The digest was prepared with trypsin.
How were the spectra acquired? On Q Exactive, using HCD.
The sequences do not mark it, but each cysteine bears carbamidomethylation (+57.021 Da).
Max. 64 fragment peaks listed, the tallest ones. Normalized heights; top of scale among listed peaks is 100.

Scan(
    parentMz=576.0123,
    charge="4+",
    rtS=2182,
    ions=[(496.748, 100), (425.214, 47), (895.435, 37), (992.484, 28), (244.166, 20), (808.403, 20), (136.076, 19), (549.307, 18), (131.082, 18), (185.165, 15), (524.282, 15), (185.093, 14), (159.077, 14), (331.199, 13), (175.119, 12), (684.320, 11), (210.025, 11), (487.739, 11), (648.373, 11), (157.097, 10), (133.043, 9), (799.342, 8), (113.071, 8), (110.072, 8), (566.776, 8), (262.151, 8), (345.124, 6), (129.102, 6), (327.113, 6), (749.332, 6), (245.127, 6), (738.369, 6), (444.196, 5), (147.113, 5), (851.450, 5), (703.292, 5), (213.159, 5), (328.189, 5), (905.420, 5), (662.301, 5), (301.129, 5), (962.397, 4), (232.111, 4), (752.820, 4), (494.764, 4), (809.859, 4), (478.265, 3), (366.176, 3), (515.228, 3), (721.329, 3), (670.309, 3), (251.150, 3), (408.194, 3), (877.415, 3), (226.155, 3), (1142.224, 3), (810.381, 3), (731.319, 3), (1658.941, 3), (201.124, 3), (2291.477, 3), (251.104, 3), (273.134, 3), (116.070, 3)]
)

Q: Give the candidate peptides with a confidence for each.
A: IVDLHCNKEETYDCVYSR
ID confidence: 0.99
Alternative assignments: nothing close

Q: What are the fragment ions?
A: 110.072 imm(H) | 133.043 imm(C(cam)) | 136.076 imm(Y) | 175.119 y1 | 185.165 a2 | 213.159 b2 | 245.127 y2-NH3 | 262.151 y2 | 328.189 b3 | 366.176 DLH internal | 408.194 y3-NH3 | 425.214 y3 | 524.282 y4 | 670.309 b11^2 | 684.320 y5 | 738.369 b6 | 799.342 y6 | 962.397 y7
Further peaks fit a co-eluting peptide: GTPSCVAFSPK (2+, m/z 575.78): 147.113 y1 | 159.077 b2 | 244.166 y2 | 331.199 y3 | 478.265 y4 | 549.307 y5 | 648.373 y6 | 808.403 y7 | 895.435 y8 | 992.484 y9